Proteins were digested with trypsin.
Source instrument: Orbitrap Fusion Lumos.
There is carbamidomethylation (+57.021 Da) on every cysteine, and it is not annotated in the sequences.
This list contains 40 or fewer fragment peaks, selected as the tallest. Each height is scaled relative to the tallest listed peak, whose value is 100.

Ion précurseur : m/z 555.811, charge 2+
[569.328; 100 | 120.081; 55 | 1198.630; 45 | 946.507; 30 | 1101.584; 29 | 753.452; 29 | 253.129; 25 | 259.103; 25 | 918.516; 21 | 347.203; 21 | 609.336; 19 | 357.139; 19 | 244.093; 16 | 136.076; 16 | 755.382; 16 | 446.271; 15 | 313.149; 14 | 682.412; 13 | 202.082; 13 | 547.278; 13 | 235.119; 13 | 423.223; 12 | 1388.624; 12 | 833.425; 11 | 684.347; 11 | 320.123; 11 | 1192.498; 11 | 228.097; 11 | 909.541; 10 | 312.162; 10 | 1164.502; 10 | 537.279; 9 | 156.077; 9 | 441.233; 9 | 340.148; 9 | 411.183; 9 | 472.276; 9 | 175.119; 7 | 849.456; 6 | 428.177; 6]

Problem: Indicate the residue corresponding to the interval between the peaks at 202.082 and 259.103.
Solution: Delta = 57.021; match: glycine (G) (residue mass 57.021).

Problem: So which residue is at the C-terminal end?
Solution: Lysine, written K.

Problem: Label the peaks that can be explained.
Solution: y4 at 472.276, y5 at 569.328, y6 at 682.412, y7 at 753.452, y9 at 909.541, b2 at 202.082, b3 at 259.103, y9-H2O++ at 446.271, PPLD internal at 423.223

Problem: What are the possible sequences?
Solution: SNGVAIPPLDK
Reliability: 99%
Other contenders: nothing close